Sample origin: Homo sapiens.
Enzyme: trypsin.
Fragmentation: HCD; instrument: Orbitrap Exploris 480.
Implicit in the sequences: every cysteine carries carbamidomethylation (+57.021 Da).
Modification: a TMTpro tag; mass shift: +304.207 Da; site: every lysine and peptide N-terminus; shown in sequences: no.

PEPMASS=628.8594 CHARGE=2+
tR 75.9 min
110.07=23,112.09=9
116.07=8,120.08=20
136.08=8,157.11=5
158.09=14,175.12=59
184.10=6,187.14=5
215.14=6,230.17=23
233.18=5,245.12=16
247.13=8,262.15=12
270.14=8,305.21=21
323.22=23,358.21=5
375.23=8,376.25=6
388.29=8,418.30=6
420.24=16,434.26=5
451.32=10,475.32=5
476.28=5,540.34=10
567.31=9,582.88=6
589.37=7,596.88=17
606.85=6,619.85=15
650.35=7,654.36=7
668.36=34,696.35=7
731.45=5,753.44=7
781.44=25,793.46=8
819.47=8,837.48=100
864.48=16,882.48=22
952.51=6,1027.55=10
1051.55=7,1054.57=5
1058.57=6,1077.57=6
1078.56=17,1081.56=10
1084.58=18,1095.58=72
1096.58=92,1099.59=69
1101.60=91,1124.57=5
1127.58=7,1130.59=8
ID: DFTLTISR
ID confidence: 99%
Elemental formula: C50[13C]7H94N12[15N]2O17
Calculated mass: 1255.7097 Da
Matched intensity: 40%
Annotation:
* 175.12 = y1
* 262.15 = y2
* 375.23 = y3
* 476.28 = y4
* 589.37 = y5
* 837.48 = y7
* 420.24 = b1
* 567.31 = b2
* 668.36 = b3
* 781.44 = b4
* 882.48 = b5
* 157.11 = y1-H2O
* 158.09 = y1-NH3
* 245.12 = y2-NH3
* 358.21 = y3-NH3
* 819.47 = y7-H2O
* 650.35 = b3-H2O
* 864.48 = b5-H2O
* 753.44 = a4
* 619.85 = prec-H2O++
* 112.09 = R-NH3 immonium
* 120.08 = F immonium
* 305.21 = tag ion